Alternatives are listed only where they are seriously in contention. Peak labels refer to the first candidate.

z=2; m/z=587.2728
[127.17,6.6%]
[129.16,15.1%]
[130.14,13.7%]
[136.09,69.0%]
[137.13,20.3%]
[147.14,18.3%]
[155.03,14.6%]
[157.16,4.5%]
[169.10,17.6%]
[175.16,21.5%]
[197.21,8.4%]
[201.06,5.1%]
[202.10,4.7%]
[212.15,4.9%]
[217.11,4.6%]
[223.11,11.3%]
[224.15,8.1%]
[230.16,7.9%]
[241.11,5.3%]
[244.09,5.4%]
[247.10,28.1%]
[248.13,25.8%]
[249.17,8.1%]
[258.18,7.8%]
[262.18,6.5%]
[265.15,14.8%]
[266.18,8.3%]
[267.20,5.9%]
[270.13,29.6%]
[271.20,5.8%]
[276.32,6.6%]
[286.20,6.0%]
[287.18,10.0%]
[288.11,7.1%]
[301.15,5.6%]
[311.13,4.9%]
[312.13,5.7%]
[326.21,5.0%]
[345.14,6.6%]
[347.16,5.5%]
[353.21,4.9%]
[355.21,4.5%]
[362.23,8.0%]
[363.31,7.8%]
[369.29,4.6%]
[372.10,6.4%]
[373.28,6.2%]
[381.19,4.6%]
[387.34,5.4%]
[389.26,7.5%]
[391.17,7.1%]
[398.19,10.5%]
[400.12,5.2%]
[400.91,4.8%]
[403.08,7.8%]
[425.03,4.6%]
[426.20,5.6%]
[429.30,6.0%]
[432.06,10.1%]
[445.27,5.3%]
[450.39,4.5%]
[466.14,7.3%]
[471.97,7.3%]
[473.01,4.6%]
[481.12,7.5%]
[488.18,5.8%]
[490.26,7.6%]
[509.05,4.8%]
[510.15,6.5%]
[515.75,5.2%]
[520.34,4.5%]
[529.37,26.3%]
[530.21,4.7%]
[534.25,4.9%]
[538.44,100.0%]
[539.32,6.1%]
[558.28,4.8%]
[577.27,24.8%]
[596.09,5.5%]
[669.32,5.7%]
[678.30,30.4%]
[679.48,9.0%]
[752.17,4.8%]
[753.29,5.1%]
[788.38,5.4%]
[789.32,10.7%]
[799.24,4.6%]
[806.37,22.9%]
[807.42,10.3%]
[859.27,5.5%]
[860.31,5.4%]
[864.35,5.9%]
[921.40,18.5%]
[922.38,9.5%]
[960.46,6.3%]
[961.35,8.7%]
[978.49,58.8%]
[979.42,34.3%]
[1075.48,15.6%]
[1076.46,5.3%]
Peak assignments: 175.16 y1, 345.14 y3, 432.06 y4, 678.30 y6, 806.37 y7, 921.40 y8, 789.32 y7-17, 155.03 b2-98, 398.19 b4-98, 577.27 b5-18, 270.13 b3-98 or y2-18, 538.44 precursor-98^2, 679.48 y6 13C, 807.42 y7 13C, 922.38 y8 13C
Call: AT[Phospho]DQVFSGLR
Est. probability: 98%
Other possibilities: none in contention
Elemental formula: C47H77N14O19P | Theoretical neutral mass: 1172.5227 Da | Cleavages seen: 6 of 9 | Observed mass: 1172.531 Da

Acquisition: Taxonomy: Mus musculus. The spectra were recorded on Orbitrap Fusion Lumos. MS2 resolution: low (0.5 m/z tolerance).